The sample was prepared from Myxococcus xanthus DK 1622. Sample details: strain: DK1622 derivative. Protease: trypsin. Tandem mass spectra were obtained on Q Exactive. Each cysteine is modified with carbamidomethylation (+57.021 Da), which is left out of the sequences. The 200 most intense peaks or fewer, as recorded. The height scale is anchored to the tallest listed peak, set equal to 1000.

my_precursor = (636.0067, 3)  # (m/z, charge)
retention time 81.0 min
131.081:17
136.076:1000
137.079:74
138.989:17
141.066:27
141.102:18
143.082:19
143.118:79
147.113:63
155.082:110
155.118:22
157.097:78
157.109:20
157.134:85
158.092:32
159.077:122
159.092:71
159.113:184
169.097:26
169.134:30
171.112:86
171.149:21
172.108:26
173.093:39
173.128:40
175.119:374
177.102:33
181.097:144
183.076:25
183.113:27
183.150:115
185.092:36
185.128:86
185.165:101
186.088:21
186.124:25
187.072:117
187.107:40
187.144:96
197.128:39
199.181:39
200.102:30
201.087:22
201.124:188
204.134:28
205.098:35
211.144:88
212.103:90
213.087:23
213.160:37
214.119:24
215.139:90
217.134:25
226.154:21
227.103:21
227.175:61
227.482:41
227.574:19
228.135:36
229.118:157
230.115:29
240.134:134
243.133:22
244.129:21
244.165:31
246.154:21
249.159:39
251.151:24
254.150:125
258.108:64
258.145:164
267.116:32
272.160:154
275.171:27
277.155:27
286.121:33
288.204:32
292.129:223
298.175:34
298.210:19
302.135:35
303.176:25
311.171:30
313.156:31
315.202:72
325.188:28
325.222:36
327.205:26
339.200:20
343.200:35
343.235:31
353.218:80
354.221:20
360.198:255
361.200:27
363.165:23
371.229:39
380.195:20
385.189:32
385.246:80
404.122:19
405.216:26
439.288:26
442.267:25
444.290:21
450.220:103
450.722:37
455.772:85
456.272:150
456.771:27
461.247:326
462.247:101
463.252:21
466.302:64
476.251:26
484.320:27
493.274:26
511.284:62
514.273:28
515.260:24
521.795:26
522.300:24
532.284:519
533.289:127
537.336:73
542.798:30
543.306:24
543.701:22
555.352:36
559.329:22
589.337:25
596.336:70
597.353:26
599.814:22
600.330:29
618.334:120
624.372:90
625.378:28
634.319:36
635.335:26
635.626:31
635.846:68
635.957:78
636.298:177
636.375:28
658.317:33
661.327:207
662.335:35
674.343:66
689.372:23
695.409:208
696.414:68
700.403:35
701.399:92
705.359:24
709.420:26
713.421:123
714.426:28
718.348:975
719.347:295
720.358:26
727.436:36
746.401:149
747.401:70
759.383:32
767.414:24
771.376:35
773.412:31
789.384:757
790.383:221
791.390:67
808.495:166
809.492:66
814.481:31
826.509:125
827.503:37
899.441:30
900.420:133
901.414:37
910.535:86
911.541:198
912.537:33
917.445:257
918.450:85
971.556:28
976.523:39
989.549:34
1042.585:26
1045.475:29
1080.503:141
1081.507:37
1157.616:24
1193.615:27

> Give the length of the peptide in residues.
19 residues in total.

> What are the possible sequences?
VGTLLASALYQAGEATGQR
Match confidence: very strong, 99%

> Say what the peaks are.
136.076 -> immonium Y, 718.348 -> y7, 789.384 -> y8, 532.284 -> y5, 175.119 -> y1, 461.247 -> y4, 719.347 -> y7 iso1, 917.445 -> y9, 360.198 -> y3, 292.129 -> internal-YQ, 790.383 -> y8 iso1, 695.409 -> b8-H2O, 661.327 -> y6, 808.495 -> b9-H2O, 258.145 -> b3, 272.160 -> internal-GTL, 1080.503 -> y10, 240.134 -> b3-H2O, 900.420 -> y9-NH3, 533.289 -> y5 iso1, 826.509 -> b9, 254.150 -> internal-GTL-H2O, 713.421 -> b8, 159.077 -> internal-GT, 187.072 -> internal-GE, 155.082 -> internal-AT-H2O, 450.220 -> y9-H2O++, 462.247 -> y4 iso1, 187.144 -> internal-TL-CO, 212.103 -> internal-ASA-H2O, 215.139 -> internal-TL, 624.372 -> b7-H2O, 185.128 -> internal-LA, 918.450 -> y9 iso1, 157.134 -> internal-LA-CO, 385.246 -> internal-GTLL, 353.218 -> b4-H2O, 157.097 -> b2, 137.079 -> immonium Y iso1, 537.336 -> b6-H2O, 696.414 -> b8-H2O iso1, 791.390 -> y8 iso2, 809.492 -> b9-H2O iso1, 258.108 -> internal-AGE, 466.302 -> b5-H2O, 227.175 -> internal-LL, 197.128 -> internal-TL-H2O, 173.093 -> internal-AT, 371.229 -> b4, 199.181 -> internal-LL-CO, 249.159 -> internal-LY-CO, 450.722 -> y9-H2O++ iso1, 1081.507 -> y10 iso1, 555.352 -> b6, 302.135 -> internal-EAT, 343.200 -> internal-LASA, 662.335 -> y6 iso1, 771.376 -> y8-H2O, 158.092 -> y1-NH3, 759.383 -> y15-H2O++, 343.235 -> a4, 200.102 -> internal-QA, 899.441 -> y9-H2O, 230.115 -> internal-ASA, 971.556 -> b10-H2O, 714.426 -> b8 iso1, 625.378 -> b7-H2O iso1, 514.273 -> y5-H2O, 361.200 -> y3 iso1, 277.155 -> internal-LY, 141.066 -> internal-GT-H2O, 476.251 -> internal-ALYQ, 405.216 -> internal-LYQ, 172.108 -> internal-QA-CO, 183.076 -> internal-EA-H2O, 303.176 -> y2, 515.260 -> y5-NH3, 363.165 -> internal-YQA, 201.087 -> internal-EA, 463.252 -> y4 iso2, 186.088 -> internal-GQ, 157.109 -> y1-H2O, 354.221 -> b4-H2O iso1, 298.210 -> internal-LLA, 131.081 -> internal-GT-CO